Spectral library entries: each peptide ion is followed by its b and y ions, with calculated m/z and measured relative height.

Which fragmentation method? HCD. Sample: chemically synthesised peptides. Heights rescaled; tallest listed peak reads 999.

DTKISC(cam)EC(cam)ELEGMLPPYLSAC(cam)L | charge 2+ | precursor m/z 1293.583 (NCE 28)
292.1326 (110)[y2] 363.1697 (20)[y3]
450.2017 (30)[y4] 458.2609 (20)[b4]
545.2930 (10)[b5] 563.2858 (40)[y5]
823.4019 (50)[y7] 834.3662 (20)[b7]
920.4546 (999)[y8] 1033.5387 (70)[y9]
1068.9862 (20)[b18++] 1123.4395 (10)[b9]
1221.6006 (10)[y11] 1236.5236 (20)[b10]
1365.5660 (20)[b11] 1666.7122 (10)[b14]

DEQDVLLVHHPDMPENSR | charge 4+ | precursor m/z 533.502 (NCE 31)
175.1190 (90)[y1] 245.0768 (400)[b2]
262.1510 (70)[y2] 301.6483 (500)[y5++]
367.1685 (40)[y6++] 373.1354 (190)[b3]
376.1939 (350)[y3] 466.8931 (30)[b12+++]
473.2084 (280)[y8++] 477.8981 (40)[y12+++]
488.1623 (230)[b4] 505.2365 (290)[y4]
515.5928 (100)[y13+++] 525.2667 (20)[b9++]
541.7378 (400)[y9++] 548.6156 (30)[y14+++]
586.9579 (80)[y15+++] 587.2308 (120)[b5]
593.7962 (20)[b10++] 602.2892 (999)[y5]
610.2673 (370)[y10++] 629.6441 (30)[y16+++]
642.3226 (40)[b11++] 659.8015 (420)[y11++]
699.8361 (160)[b12++] 700.3148 (210)[b6]
716.3435 (579)[y12++] 733.3298 (360)[y6]
765.3563 (40)[b13++] 772.8856 (380)[y13++]
822.4197 (130)[y14++] 848.3567 (120)[y7]
879.9332 (70)[y15++] 912.4673 (50)[b8]
945.4095 (849)[y8] 1082.4684 (150)[y9]
1219.5272 (20)[y10] 1318.5957 (50)[y11]

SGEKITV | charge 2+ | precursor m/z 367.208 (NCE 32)
118.0863 (999)[y1] 145.0608 (500)[b2]
219.1339 (599)[y2] 258.1448 (190)[b5++]
274.1034 (210)[b3] 402.1983 (230)[b4]
460.3130 (190)[y4] 515.2824 (500)[b5]
589.3555 (100)[y5] 616.3301 (250)[b6]
646.3770 (70)[y6]

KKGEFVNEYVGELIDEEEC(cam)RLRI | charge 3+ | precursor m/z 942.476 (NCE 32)
129.1022 (999)[b2++] 132.1019 (37)[y1]
257.1972 (407)[b2] 288.2030 (49)[y2]
314.2187 (86)[b3] 359.2130 (210)[y5++]
401.2871 (62)[y3] 423.7343 (62)[y6++]
443.2613 (160)[b4] 488.2556 (99)[y7++]
552.7770 (506)[y8++] 590.3297 (123)[b5]
610.2904 (62)[y9++] 666.8325 (74)[y10++]
689.3981 (173)[b6] 690.8433 (74)[b12++]
717.4188 (99)[y5] 723.3745 (148)[y11++]
803.4410 (74)[b7] 816.4065 (173)[y13++]
865.9407 (123)[y14++] 932.4836 (74)[b8]
947.4724 (247)[y15++] 1011.9937 (136)[y16++]
1069.0151 (321)[y17++] 1104.5466 (111)[y8]
1118.5493 (197)[y18++] 1192.0835 (123)[y19++]
1285.1156 (432)[y21++]

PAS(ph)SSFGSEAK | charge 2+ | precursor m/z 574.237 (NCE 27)
147.1128 (470)[y1] 169.0972 (879)[b2]
218.1499 (999)[y2] 336.0955 (529)[b3]
347.1925 (140)[y3] 434.2245 (100)[y4]
491.2460 (589)[y5] 510.1596 (90)[b5]
638.3144 (500)[y6] 657.2280 (50)[b6]
725.3464 (529)[y7] 812.3785 (689)[y8]
930.3241 (160)[b9] 979.3768 (719)[y9]
1001.3612 (70)[b10] 1050.4139 (380)[y10]

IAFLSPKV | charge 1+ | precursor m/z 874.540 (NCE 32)
185.1284 (110)[b2] 246.1812 (190)[y2]
332.1969 (370)[b3] 343.2340 (999)[y3]
430.2660 (420)[y4] 445.2809 (60)[b4]
532.3130 (70)[b5] 543.3501 (90)[y5]
629.3657 (10)[b6] 690.4185 (110)[y6]
757.4607 (30)[b7] 761.4556 (50)[y7]

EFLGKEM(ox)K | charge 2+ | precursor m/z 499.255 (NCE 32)
147.1128 (100)[y1] 277.1183 (410)[b2]
294.1482 (260)[y2] 304.6573 (60)[y5++]
361.1993 (280)[y6++] 390.2024 (40)[b3]
423.1908 (130)[y3] 434.7335 (180)[y7++]
551.2858 (100)[y4] 608.3073 (999)[y5]
704.3614 (70)[b6] 721.3913 (719)[y6]
851.3968 (50)[b7] 868.4597 (50)[y7]

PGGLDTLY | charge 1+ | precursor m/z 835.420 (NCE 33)
155.0815 (110)[b2] 182.0812 (70)[y1]
212.1030 (430)[b3] 295.1652 (50)[y2]
325.1870 (420)[b4] 440.2140 (999)[b5]
541.2617 (250)[b6] 654.3457 (190)[b7]